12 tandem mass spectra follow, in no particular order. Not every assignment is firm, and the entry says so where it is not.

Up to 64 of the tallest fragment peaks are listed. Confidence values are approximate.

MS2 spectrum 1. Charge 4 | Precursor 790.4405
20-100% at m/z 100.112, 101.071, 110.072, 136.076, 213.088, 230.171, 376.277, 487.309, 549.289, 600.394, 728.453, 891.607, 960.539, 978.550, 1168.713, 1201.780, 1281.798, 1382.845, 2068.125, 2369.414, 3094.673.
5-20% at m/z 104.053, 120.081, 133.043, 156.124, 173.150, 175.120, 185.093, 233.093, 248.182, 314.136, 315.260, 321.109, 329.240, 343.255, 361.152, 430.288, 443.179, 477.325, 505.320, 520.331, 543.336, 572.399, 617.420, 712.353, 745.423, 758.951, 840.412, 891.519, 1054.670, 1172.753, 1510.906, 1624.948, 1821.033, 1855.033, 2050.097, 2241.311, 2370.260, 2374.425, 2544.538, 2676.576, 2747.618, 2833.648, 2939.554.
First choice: [TMT6plex]-ISGLQYSIPDTENQTLNYGK[TMT6plex]TK[TMT6plex] isolated at M+1, 0.99
Fragment ions:
m/z 101.07: immonium Q
m/z 136.08: immonium Y
m/z 185.09: int. PD-CO
m/z 213.09: int. PD
m/z 230.17: cleaved tag
m/z 314.14: int. PDT
m/z 315.26: a1
m/z 343.26: b1
m/z 376.28: y1
m/z 430.29: b2
m/z 443.18: int. PDTE
m/z 477.33: y2
m/z 487.31: b3
m/z 572.40: a4
m/z 600.39: b4
m/z 728.45: b5
m/z 891.52: b6
m/z 891.61: y4
m/z 960.54: b7-H2O
m/z 978.55: b7
m/z 1054.67: y5
m/z 1168.71: y6
m/z 1281.80: y7
m/z 1382.85: y8
m/z 1510.91: y9
m/z 1624.95: y10
m/z 1855.03: y12
m/z 2050.10: y14-NH3

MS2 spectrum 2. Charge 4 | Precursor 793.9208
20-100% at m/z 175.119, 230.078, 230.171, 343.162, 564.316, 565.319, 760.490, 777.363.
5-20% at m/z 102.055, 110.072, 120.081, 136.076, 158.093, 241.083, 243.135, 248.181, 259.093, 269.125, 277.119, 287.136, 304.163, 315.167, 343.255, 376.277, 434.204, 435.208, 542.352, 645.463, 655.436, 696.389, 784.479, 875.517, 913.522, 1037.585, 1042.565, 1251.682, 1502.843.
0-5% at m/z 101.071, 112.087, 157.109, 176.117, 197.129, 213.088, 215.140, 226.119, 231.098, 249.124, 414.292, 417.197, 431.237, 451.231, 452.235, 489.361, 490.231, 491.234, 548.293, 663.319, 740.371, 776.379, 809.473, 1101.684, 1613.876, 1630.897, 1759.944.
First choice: [TMT6plex]-IAQLEEELEEEQGNTELIN[Deamidated]DRLK[TMT6plex], 0.99
Precursor mass error: -0.4 ppm
Fragment ions:
m/z 101.07: immonium Q
m/z 102.06: immonium E
m/z 112.09: immonium R-NH3
m/z 230.17: cleaved tag
m/z 343.26: b1
m/z 376.28: y1
m/z 414.29: b2
m/z 489.36: y2
m/z 542.35: b3
m/z 645.46: y3
m/z 655.44: b4
m/z 760.49: y4
m/z 784.48: b5
m/z 875.52: y5
m/z 913.52: b6
m/z 1042.57: b7
m/z 1101.68: y7
m/z 1502.84: y11
m/z 1613.88: y12-NH3
m/z 1630.90: y12
m/z 1759.94: y13

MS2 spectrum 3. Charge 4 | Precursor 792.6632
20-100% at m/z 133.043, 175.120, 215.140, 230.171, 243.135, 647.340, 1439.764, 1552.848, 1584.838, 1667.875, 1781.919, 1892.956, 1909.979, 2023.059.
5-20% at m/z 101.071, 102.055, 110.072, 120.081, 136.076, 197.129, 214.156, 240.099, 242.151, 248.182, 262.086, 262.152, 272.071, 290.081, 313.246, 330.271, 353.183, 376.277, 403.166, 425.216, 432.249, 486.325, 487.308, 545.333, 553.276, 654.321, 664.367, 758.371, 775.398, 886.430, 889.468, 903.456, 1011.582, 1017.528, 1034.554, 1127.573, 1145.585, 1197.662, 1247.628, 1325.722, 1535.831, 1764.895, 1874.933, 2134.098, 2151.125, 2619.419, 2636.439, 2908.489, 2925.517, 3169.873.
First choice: LEC[Carbamidomethyl]EK[TMT6plex]QQIQNDLNQWK[TMT6plex]TQYSR, 0.99
Precursor mass error: +0.1 ppm
Fragment ions:
m/z 101.07: immonium Q
m/z 102.06: immonium E
m/z 133.04: immonium C(cam)
m/z 136.08: immonium Y
m/z 175.12: y1
m/z 214.16: int. QI-CO
m/z 215.14: a2
m/z 230.17: cleaved tag
m/z 242.15: int. QI
m/z 243.14: b2
m/z 262.09: int. EC[Carbamidomethyl]-CO
m/z 262.15: y2
m/z 272.07: int. EC[Carbamidomethyl]-H2O
m/z 290.08: int. EC[Carbamidomethyl]
m/z 403.17: b3
m/z 425.22: y3
m/z 486.33: int. K[TMT6plex]Q
m/z 487.31: int. EK[TMT6plex]
m/z 553.28: y4
m/z 647.34: int. C[Carbamidomethyl]EK[TMT6plex]
m/z 654.32: y5
m/z 775.40: int. C[Carbamidomethyl]EK[TMT6plex]Q
m/z 889.47: b5
m/z 1011.58: y6
m/z 1017.53: b6
m/z 1127.57: b7-H2O
m/z 1145.59: b7
m/z 1197.66: y7
m/z 1325.72: y8
m/z 1439.76: y9
m/z 1535.83: y10-NH3
m/z 1552.85: y10
m/z 1667.88: y11
m/z 1764.90: y12-NH3
m/z 1781.92: y12
m/z 1892.96: y13-NH3
m/z 1909.98: y13
m/z 2023.06: y14
m/z 2134.10: y15-NH3
m/z 2151.13: y15
m/z 2619.42: y17-NH3
m/z 2636.44: y17
m/z 2908.49: y19-NH3
m/z 2925.52: y19

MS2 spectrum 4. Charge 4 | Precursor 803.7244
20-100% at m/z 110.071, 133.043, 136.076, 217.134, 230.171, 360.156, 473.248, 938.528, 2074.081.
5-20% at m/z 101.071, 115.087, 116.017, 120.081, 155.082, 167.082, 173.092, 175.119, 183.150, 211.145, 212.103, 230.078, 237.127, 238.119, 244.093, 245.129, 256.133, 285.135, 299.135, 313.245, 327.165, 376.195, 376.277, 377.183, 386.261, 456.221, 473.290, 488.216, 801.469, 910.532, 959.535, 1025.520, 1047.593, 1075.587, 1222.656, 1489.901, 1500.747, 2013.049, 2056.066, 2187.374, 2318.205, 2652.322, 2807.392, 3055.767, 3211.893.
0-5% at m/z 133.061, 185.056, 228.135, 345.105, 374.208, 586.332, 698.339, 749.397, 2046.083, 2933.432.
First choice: [TMT6plex]-SYSMIVN[Deamidated]NLLK[TMT6plex]PISVEGSSK[TMT6plex]K[TMT6plex], 0.45
Fragment ions:
m/z 136.08: immonium Y
m/z 230.17: cleaved tag
m/z 376.28: y1
m/z 698.34: b4
m/z 910.53: b12^2+
m/z 1025.52: b7
m/z 1489.90: y10
m/z 2187.37: y14
m/z 3211.89: p

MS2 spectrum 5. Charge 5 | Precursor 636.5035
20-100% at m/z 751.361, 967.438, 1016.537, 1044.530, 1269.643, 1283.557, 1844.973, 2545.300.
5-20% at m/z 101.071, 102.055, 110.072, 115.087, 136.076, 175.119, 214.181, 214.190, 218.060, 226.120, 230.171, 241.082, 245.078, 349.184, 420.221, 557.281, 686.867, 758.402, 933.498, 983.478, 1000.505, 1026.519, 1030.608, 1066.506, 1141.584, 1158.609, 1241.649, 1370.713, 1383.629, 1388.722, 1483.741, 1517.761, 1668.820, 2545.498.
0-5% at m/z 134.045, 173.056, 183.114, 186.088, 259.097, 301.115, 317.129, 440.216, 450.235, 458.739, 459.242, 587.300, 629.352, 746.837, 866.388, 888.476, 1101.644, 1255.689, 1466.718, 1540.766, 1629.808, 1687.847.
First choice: [TMT6plex]-RQEDGTQPQVN[Deamidated]GQQVGC[Carbamidomethyl]VTDGHHASSR, 0.95
Precursor mass error: +0.1 ppm
Fragment ions:
m/z 101.07: immonium Q
m/z 102.06: immonium E
m/z 110.07: immonium H
m/z 173.06: int. DG
m/z 175.12: y1
m/z 186.09: int. GQ
m/z 218.06: int. GC[Carbamidomethyl]
m/z 226.12: int. QP
m/z 230.17: cleaved tag
m/z 245.08: int. ED
m/z 301.12: int. N[Deamidated]GQ
m/z 317.13: int. VGC[Carbamidomethyl]
m/z 349.18: y3
m/z 420.22: y4
m/z 440.22: int. PQVN[Deamidated]
m/z 458.74: b6^2+
m/z 459.24: b6^2+ iso1
m/z 557.28: y5
m/z 746.84: y14-H2O^2+
m/z 751.36: y7
m/z 758.40: b4
m/z 866.39: y8
m/z 967.44: y9
m/z 1016.54: a7
m/z 1026.52: b7-H2O
m/z 1044.53: b7
m/z 1066.51: y10
m/z 1141.58: b8
m/z 1241.65: a9
m/z 1269.64: b9
m/z 1283.56: y12
m/z 1466.72: b11-NH3
m/z 1483.74: b11
m/z 1540.77: b12
m/z 1668.82: b13

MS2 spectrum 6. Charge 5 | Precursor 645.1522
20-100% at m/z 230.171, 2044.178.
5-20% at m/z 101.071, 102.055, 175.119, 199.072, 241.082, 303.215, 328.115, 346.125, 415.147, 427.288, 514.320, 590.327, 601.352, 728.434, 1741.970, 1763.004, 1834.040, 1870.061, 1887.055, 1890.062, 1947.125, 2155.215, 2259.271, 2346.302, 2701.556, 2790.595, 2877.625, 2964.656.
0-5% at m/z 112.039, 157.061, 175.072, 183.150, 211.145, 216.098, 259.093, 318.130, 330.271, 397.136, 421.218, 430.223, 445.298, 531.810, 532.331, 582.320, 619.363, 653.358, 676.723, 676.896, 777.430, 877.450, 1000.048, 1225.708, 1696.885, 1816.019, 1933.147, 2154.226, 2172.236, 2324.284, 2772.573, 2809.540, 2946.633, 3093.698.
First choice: [TMT6plex]-HSQAQSK[TMT6plex]PTTPEK[TMT6plex]TDLTNGEHAR isolated at M+1, 0.85
Fragment ions:
m/z 101.07: immonium Q
m/z 102.06: immonium E
m/z 175.12: y1
m/z 230.17: cleaved tag
m/z 582.32: b3
m/z 653.36: b4
m/z 1225.71: b7
m/z 1696.89: y13
m/z 2324.28: b15

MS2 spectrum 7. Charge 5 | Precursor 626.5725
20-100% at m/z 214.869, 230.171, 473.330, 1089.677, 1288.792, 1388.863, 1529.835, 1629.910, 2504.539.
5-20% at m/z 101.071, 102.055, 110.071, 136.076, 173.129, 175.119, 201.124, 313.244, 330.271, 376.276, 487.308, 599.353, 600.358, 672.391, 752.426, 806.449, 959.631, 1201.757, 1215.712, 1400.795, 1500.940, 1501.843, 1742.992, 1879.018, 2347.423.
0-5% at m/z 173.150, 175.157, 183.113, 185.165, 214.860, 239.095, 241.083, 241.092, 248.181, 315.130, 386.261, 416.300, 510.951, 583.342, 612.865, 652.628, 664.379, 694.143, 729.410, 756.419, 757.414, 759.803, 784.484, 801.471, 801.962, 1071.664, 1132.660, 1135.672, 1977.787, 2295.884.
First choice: EK[TMT6plex]GGQEK[TMT6plex]QGEVIVSIEEK[TMT6plex]PK[TMT6plex], 0.99
Precursor mass error: -0.1 ppm
Fragment ions:
m/z 101.07: immonium Q
m/z 102.06: a1
m/z 230.17: cleaved tag
m/z 315.13: int. GQE
m/z 376.28: y1
m/z 473.33: y2
m/z 487.31: b2
m/z 583.34: b4-H2O
m/z 599.35: b7-H2O^2+
m/z 672.39: b8^2+
m/z 729.41: b5
m/z 756.42: b10-H2O^2+
m/z 806.45: b11-NH3^2+
m/z 959.63: y4
m/z 1201.76: y6
m/z 1215.71: b7
m/z 1288.79: y7
m/z 1400.80: b9
m/z 1500.94: y9
m/z 1501.84: a10
m/z 1529.84: b10

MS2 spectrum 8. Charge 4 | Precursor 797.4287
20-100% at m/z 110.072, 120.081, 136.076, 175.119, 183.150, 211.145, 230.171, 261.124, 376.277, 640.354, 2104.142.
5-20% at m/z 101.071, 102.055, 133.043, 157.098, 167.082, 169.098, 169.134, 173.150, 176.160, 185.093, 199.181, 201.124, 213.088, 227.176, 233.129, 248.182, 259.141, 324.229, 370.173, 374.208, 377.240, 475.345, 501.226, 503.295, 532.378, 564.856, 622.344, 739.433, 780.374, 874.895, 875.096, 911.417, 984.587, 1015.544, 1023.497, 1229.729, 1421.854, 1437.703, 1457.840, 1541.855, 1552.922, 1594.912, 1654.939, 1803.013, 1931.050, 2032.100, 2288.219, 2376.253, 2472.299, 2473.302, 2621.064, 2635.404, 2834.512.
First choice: YPLIIDPSGQATEFIMNEYK[TMT6plex]DRK[TMT6plex], 0.90
Precursor mass error: +0.6 ppm
Fragment ions:
m/z 101.07: immonium Q
m/z 102.06: immonium E
m/z 120.08: immonium F
m/z 136.08: immonium Y
m/z 230.17: cleaved tag
m/z 233.13: a2
m/z 261.12: b2
m/z 324.23: int. PLI
m/z 370.17: int. PSGQ
m/z 374.21: b3
m/z 376.28: y1
m/z 532.38: y2
m/z 1541.86: y8
m/z 1654.94: y9
m/z 1931.05: y11
m/z 2032.10: y12
m/z 2288.22: y15
m/z 2472.30: y17
m/z 2473.30: y17 iso1

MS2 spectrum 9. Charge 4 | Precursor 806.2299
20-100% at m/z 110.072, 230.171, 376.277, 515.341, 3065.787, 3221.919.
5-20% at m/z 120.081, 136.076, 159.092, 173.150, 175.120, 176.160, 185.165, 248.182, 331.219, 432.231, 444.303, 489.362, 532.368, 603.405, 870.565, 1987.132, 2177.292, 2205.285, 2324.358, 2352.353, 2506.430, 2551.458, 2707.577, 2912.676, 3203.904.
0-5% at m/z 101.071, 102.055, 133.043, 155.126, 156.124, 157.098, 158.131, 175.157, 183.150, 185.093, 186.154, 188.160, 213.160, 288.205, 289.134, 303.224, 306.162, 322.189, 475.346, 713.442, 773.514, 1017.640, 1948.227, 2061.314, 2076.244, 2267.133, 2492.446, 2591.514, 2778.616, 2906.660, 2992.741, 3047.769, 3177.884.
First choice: [TMT6plex]-TLAPTW[Trp->Kynurenin]EELSK[TMT6plex]K[TMT6plex]EFPGLAGVK[TMT6plex], 0.85
Precursor mass error: +0.7 ppm
Fragment ions:
m/z 102.06: immonium E
m/z 120.08: immonium F
m/z 159.09: immonium W
m/z 230.17: cleaved tag
m/z 303.22: a1
m/z 331.22: b1
m/z 376.28: y1
m/z 444.30: b2
m/z 475.35: y2
m/z 515.34: b3
m/z 532.37: y3
m/z 603.41: y4
m/z 713.44: b5
m/z 773.51: y6
m/z 870.57: y7
m/z 1017.64: y8
m/z 1948.23: y12
m/z 2061.31: y13
m/z 2076.24: b12
m/z 2177.29: a13
m/z 2205.29: b13
m/z 2324.36: a14
m/z 2352.35: b14
m/z 2492.45: y16-NH3
m/z 2506.43: b16
m/z 2707.58: y18
m/z 2778.62: y19
m/z 3221.92: p

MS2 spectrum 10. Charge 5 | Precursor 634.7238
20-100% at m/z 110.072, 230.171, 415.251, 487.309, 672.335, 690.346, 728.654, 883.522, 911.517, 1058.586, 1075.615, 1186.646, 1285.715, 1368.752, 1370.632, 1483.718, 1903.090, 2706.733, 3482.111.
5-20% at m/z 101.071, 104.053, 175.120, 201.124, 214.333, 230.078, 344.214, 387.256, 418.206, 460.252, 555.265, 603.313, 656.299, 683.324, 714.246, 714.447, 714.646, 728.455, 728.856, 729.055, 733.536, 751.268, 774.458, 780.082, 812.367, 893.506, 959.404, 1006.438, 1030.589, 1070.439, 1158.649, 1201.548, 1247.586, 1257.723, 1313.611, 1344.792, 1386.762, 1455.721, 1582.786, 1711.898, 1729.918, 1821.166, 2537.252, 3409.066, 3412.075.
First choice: K[TMT6plex]EVTSHFQVTLNDIQLQM[Oxidation]EQHNER, 0.65 / [TMT6plex]-KEVTSHFQVTLNDIQLQM[Oxidation]EQHNER, 0.30
Too few site-determining ions to place the modification firmly.
Fragment ions for the first candidate:
m/z 101.07: immonium Q
m/z 104.05: immonium M
m/z 110.07: immonium H
m/z 175.12: y1
m/z 230.17: cleaved tag
m/z 344.21: b4^2+
m/z 418.21: y3
m/z 487.31: b2
m/z 555.27: y4
m/z 656.30: y10-NH3^2+
m/z 683.32: y5
m/z 774.46: b5
m/z 812.37: y6
m/z 883.52: a6
m/z 893.51: b6-H2O
m/z 911.52: b6
m/z 959.40: y7
m/z 1030.59: a7
m/z 1058.59: b7
m/z 1070.44: y8-NH3
m/z 1158.65: a8
m/z 1186.65: b8
m/z 1257.72: a9
m/z 1285.72: b9
m/z 1368.75: b10-H2O
m/z 1386.76: b10
m/z 1711.90: b13-NH3

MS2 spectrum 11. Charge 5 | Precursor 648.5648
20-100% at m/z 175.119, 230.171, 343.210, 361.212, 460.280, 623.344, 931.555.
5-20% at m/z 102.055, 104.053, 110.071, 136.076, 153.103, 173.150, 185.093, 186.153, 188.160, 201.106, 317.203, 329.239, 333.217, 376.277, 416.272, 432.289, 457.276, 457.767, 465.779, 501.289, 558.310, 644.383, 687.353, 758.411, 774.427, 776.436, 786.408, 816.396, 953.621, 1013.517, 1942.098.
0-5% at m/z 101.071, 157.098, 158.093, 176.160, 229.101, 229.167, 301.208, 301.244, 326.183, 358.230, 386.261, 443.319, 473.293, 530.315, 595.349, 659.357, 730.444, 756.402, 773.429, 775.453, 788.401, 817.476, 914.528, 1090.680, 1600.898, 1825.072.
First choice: [TMT6plex]-VGN[Deamidated]GEETPMIGDK[TMT6plex]VYVHYK[TMT6plex]GK[TMT6plex], 0.90
Precursor mass error: -0.1 ppm
Fragment ions:
m/z 102.06: immonium E
m/z 104.05: immonium M
m/z 110.07: immonium H
m/z 136.08: immonium Y
m/z 230.17: cleaved tag
m/z 301.24: a1
m/z 329.24: b1
m/z 376.28: y1
m/z 386.26: b2
m/z 416.27: y2-NH3
m/z 473.29: a3
m/z 501.29: b3
m/z 530.32: a4
m/z 558.31: b4
m/z 659.36: a5
m/z 687.35: b5
m/z 788.40: a6
m/z 816.40: b6
m/z 953.62: y4
m/z 1090.68: y5

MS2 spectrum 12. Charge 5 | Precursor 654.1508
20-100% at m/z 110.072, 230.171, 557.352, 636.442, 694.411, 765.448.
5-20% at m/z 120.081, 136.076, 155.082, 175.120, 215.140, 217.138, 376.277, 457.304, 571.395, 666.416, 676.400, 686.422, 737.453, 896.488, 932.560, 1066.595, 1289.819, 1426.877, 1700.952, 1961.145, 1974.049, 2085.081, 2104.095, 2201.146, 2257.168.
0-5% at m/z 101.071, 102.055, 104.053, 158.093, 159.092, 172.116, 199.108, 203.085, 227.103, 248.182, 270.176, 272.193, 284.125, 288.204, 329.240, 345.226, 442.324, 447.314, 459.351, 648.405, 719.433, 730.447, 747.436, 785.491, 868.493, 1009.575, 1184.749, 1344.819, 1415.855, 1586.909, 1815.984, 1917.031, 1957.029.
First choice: [TMT6plex]-VLDHAMIGPEGTDNC[Carbamidomethyl]HK[TMT6plex]FVDILGLR isolated at M+1, 0.99
Fragment ions:
m/z 102.06: immonium E
m/z 104.05: immonium M
m/z 110.07: immonium H
m/z 120.08: immonium F
m/z 155.08: int. GP
m/z 158.09: y1-NH3
m/z 175.12: y1
m/z 199.11: int. PE-CO
m/z 203.09: int. AM
m/z 227.10: int. PE
m/z 230.17: cleaved tag
m/z 284.13: int. GPE
m/z 288.20: y2
m/z 329.24: b1
m/z 345.23: y3
m/z 442.32: b2
m/z 557.35: b3
m/z 571.40: y5
m/z 666.42: a4
m/z 676.40: b4-H2O
m/z 686.42: y6
m/z 694.41: b4
m/z 719.43: int. K[TMT6plex]FVD
m/z 737.45: a5
m/z 747.44: b5-H2O
m/z 765.45: b5
m/z 785.49: y7
m/z 868.49: a6
m/z 896.49: b6
m/z 932.56: y8
m/z 1009.58: b7
m/z 1066.60: b8
m/z 1289.82: y9
m/z 1426.88: y10
m/z 1586.91: y11
m/z 1700.95: y12
m/z 1815.98: y13
m/z 1917.03: y14
m/z 1957.03: y15-NH3
m/z 1974.05: y15
m/z 2085.08: y16-H2O
m/z 2257.17: y18

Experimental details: Derived from Homo sapiens. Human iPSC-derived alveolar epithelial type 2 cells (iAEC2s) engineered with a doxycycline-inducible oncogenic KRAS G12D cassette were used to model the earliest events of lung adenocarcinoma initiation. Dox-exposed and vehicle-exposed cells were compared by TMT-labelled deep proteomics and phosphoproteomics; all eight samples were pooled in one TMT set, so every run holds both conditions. The peptides come from proteins digested with trypsin. Acquisition instrument: Q Exactive HF-X. The peak lists were processed by MaxQuant, which moves fragments of known charge to their 1+ m/z.